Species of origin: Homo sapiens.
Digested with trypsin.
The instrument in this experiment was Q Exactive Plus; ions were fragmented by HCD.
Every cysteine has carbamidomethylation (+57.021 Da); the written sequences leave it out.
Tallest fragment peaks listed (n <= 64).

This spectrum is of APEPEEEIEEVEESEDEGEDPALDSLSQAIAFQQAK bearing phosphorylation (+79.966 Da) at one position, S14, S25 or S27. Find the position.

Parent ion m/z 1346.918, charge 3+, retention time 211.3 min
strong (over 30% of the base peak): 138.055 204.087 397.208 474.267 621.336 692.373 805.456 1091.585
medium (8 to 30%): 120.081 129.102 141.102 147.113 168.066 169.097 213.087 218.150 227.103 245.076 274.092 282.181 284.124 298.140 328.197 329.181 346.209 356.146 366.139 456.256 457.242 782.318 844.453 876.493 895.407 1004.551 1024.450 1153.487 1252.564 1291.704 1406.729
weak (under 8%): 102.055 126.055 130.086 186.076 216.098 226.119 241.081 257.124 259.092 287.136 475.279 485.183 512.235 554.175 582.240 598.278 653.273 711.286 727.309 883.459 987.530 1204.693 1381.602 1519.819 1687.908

With the modification on S14 there is a fit to y16++ at 844.453, y12 at 1291.704 and y13 at 1406.729; with it on S25 there is not. ion(s): y16++ at 844.453, y10 at 1091.585 and y13 at 1406.729 | fits: S14 | does not fit: S27. S14 is the site: APEPEEEIEEVEES[+79.9663]EDEGEDPALDSLSQAIAFQQAK.

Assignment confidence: very high
Matched peaks: 692.373 (y6), 621.336 (y5), 1091.585 (y10), 474.267 (y4), 397.208 (int(DPAL)), 805.456 (y7), 876.493 (y8), 346.209 (y3), 169.097 (b2), 218.150 (y2), 1252.564 (b11), 147.113 (y1), 1406.729 (y13), 457.242 (y4-NH3), 844.453 (y16++), 895.407 (b8), 284.124 (int(DPA)), 329.181 (y3-NH3), 1153.487 (b10), 1291.704 (y12), 227.103 (int(PE)), 129.102 (y1-H2O), 245.076 (int(ED)), 1004.551 (y9), 456.256 (y4-H2O), 298.140 (b3), 328.197 (y3-H2O), 1024.450 (b9), 782.318 (b7), 141.102 (a2), 282.181 (int(PAL)), 120.081 (Imm-F), 356.146 (int(EPE)), 213.087 (int(DP)), 259.092 (int(EE)), 130.086 (y1-NH3), 987.530 (y9-NH3), 1687.908 (y16), 216.098 (int(SQ)), 257.124 (int(QQ)), 241.081 (int(EE-H2O)), 102.055 (Imm-E), 711.286 (int(PEPEEE)), 582.240 (int(PEPEE)), 287.136 (int(SQA)), 1381.602 (b12), 1519.819 (y14), 653.273 (b6)